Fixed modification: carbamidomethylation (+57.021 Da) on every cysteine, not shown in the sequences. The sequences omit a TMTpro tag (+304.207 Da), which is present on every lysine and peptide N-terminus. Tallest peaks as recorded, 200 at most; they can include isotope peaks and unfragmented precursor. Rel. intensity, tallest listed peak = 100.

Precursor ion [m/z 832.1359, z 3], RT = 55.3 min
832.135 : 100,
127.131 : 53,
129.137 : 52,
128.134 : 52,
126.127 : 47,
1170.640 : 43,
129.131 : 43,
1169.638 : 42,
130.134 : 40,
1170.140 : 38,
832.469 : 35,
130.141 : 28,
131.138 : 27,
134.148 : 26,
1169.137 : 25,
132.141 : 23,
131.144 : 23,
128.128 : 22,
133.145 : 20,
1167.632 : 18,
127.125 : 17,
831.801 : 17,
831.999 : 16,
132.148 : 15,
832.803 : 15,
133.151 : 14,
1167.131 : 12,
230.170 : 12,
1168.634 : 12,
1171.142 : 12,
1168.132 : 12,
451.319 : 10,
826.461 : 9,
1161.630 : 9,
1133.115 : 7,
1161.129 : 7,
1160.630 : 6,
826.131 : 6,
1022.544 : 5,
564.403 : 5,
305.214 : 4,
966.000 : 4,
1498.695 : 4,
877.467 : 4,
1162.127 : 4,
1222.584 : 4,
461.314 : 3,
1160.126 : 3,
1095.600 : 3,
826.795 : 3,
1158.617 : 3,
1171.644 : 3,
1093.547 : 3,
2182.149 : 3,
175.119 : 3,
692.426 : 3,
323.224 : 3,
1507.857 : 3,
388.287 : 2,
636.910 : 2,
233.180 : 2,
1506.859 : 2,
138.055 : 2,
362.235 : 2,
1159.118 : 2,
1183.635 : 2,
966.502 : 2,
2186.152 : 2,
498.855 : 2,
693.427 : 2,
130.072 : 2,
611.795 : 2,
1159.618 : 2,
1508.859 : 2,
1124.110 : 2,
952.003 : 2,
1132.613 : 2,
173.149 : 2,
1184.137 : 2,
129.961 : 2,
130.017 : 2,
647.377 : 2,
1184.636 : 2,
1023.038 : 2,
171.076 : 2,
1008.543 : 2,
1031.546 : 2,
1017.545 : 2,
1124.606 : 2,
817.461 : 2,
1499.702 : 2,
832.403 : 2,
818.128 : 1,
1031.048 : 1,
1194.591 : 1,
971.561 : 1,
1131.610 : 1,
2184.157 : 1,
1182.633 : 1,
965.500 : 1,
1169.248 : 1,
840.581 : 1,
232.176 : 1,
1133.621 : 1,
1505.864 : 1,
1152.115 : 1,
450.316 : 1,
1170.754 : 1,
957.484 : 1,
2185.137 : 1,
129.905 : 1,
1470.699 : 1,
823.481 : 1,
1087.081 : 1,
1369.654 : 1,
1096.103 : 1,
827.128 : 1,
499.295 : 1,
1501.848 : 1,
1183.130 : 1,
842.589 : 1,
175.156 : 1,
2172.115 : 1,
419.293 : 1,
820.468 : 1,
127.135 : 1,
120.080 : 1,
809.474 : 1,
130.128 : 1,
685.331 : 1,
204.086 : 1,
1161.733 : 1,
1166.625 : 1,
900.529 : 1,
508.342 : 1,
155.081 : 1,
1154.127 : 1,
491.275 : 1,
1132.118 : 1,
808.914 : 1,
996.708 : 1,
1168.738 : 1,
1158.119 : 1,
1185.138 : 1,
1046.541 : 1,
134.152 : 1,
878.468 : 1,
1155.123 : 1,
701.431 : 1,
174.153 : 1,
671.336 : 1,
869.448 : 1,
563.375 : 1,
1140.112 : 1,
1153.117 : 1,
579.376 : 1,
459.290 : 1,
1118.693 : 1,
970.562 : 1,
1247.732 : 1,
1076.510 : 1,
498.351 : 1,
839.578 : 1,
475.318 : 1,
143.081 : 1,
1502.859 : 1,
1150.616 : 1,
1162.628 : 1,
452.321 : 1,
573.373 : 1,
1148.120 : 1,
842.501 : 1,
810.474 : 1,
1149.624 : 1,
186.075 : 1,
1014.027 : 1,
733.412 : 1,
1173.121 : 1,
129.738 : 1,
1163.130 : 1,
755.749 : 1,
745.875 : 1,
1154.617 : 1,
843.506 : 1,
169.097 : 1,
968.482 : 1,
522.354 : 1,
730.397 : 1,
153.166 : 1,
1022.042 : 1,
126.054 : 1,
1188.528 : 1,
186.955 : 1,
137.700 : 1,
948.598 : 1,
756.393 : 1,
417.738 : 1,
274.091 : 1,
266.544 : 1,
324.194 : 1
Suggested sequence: RGETESEEFEKLK
Estimated probability: 99%
Modifications: only the fixed ones; Elemental formula: C91[13C]21H183N21[15N]6O35; Calculated monoisotopic mass: 2493.3897 Da; Mass error: -1.5 ppm; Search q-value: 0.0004; Protein: Caldesmon (CALD1, Q05682); Organism: Homo sapiens; Order taken from the database: G2-E3, T4-E5, S6-E7
Marked peaks: 832.135 = precursor^3, 127.131 = tag reporter, 129.137 = tag reporter, 128.134 = tag reporter, 126.127 = tag reporter, 129.131 = tag reporter, 130.134 = tag reporter, 832.469 = precursor^3+i, 130.141 = tag reporter, 131.138 = tag reporter, 134.148 = tag reporter, 132.141 = tag reporter, 131.144 = tag reporter, 128.128 = tag reporter, 133.145 = tag reporter, 127.125 = tag reporter, 132.148 = tag reporter, 832.803 = precursor^3+2i, 133.151 = tag reporter, 451.319 = y1, 826.461 = precursor-NH3^3, 826.131 = precursor-H2O^3, 1022.544 = b12^2, 564.403 = y2, 305.214 = whole tag, 966.000 = b11^2, 1498.695 = b10, 877.467 = b5, 1222.584 = b8, 461.314 = b1, 826.795 = precursor-NH3^3+i, 1093.547 = b7, 692.426 = y6-H2O^2, 636.910 = y5^2, 966.502 = b11^2+i, 498.855 = y3^2, 611.795 = b8^2, 647.377 = b3, 1023.038 = b12^2+i, 1008.543 = y12-H2O^2, 1017.545 = y12^2, 1499.702 = b10+i, 1194.591 = a8, 957.484 = b11-NH3^2, 1470.699 = a10, 1369.654 = b9, 827.128 = precursor-NH3^3+2i, 127.135 = tag reporter, 120.080 = Imm-F, 809.474 = y8^2, 130.128 = tag reporter, 685.331 = b9^2, 996.708 = y3, 134.152 = tag reporter, 878.468 = b5+i, 701.431 = y6^2, 563.375 = y4^2, 1076.510 = b7-NH3, 452.321 = y1+i, 1014.027 = b12-NH3^2, 324.194 = b3^2

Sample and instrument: The biological material was derived from Homo sapiens. Proteins were subjected to digestion with trypsin. Setup: Orbitrap Exploris 480, HCD.